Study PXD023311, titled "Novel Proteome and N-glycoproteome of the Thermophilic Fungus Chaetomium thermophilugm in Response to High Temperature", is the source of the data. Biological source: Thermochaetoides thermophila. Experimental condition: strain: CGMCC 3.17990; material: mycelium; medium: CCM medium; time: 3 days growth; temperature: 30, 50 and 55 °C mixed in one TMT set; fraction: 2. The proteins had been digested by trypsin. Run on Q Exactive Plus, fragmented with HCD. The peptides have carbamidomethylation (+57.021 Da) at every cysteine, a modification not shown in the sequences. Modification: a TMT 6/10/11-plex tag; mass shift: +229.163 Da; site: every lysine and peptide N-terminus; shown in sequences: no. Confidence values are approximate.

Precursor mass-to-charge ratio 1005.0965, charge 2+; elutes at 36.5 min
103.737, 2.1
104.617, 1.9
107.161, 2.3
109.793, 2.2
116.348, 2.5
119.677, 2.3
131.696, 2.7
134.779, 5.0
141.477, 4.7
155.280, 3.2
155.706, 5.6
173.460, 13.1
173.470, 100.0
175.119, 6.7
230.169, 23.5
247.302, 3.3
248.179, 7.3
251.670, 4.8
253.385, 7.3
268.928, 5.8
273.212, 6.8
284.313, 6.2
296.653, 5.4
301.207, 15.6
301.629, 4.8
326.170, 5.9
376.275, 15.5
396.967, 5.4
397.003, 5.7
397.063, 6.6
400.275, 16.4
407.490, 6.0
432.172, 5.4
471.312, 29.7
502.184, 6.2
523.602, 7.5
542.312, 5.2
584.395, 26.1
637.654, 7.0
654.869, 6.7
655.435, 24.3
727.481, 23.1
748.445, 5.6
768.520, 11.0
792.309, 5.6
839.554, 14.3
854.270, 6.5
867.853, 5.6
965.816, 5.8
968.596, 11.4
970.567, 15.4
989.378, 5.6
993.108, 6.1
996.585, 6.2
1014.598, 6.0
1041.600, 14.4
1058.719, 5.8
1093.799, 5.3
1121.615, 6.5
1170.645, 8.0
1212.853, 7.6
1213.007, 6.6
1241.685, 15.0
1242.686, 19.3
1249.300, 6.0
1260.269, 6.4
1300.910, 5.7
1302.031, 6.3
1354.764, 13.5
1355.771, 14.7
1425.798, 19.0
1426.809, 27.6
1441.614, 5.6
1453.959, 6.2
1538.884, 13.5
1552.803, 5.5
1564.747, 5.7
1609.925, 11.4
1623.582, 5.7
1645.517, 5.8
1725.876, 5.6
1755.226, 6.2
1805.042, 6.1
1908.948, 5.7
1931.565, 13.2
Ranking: {"AVAIALAEAGADVLLVQR": 0.99}
Modifications: only the fixed ones | Theoretical neutral mass: 2008.1884 Da | Mass error: -4.9 ppm | Bonds covered: 11 of 17 | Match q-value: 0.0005 | From protein: 2-deoxy-D-gluconate 3-dehydrogenase-like protein (CTHT_0011470, G0S0W4) | Residues: 30-47 | Precursor neutral mass: 2008.178 Da
Labelled peaks: 175.119 y1 | 230.169 whole tag | 273.212 a1 | 301.207 b1 | 400.275 b2 | 471.312 b3 | 584.395 b4 | 655.435 b5 | 727.481 y6 | 768.520 b6 | 839.554 b7 | 968.596 b8 | 970.567 y9 | 996.585 p-NH3++ | 1041.600 y10 | 1170.645 y11 | 1241.685 y12 | 1242.686 y12 isotope | 1354.764 y13 | 1355.771 y13 isotope | 1425.798 y14 | 1426.809 y14 isotope | 1538.884 y15 | 1609.925 y16